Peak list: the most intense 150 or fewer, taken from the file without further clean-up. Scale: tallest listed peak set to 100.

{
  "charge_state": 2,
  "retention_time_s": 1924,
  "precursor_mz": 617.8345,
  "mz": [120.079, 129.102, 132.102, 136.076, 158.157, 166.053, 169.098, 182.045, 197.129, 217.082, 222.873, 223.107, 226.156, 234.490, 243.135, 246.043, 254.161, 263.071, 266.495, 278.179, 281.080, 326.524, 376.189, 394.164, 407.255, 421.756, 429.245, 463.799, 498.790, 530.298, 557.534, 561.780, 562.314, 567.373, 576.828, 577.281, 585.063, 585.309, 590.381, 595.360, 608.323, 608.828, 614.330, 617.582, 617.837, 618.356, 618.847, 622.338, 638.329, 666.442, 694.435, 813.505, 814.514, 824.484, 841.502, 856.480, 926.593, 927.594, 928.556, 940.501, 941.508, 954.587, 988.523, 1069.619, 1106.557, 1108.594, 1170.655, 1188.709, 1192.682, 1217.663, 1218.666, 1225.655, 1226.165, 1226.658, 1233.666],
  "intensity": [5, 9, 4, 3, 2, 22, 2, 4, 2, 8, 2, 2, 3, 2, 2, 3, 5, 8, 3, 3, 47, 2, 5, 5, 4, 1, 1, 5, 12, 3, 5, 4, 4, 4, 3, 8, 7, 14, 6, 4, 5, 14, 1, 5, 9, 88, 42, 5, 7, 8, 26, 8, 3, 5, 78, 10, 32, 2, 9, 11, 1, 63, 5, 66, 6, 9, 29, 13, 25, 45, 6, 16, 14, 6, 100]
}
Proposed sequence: KPRNVVFIDM[Oxidation], probability 99%
Modifications: oxidation on M10
Elemental formula: C55H91N15O15S
Calculated mass: 1233.6540 Da
Precursor mass error: +0.4 ppm
Share of listed intensity explained: 42%
Cleavages seen: 6 of 9
Protein: Heat shock 70 kDa protein 4L (HSPA4L, O95757)
Protein positions: 194-203
Species: Homo sapiens
What each peak is: 120.079: immonium F, 166.053: y1, 217.082: y2-CH4SO, 226.156: b2, 254.161: internal PR, 263.071: y2-H2O, 281.080: y2, 376.189: internal FID, 394.164: y3, 608.828: p-H2O^2, 617.837: p^2, 666.442: a6, 694.435: b6, 813.505: a7, 814.514: a7+i, 824.484: b7-NH3, 841.502: b7, 926.593: a8, 927.594: a8+i, 954.587: b8, 1069.619: b9, 1106.557: y9

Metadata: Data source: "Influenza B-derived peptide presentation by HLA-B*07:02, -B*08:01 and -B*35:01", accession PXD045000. Material from Homo sapiens was analysed. Measurement was carried out with no protease digestion. MS used: Q Exactive.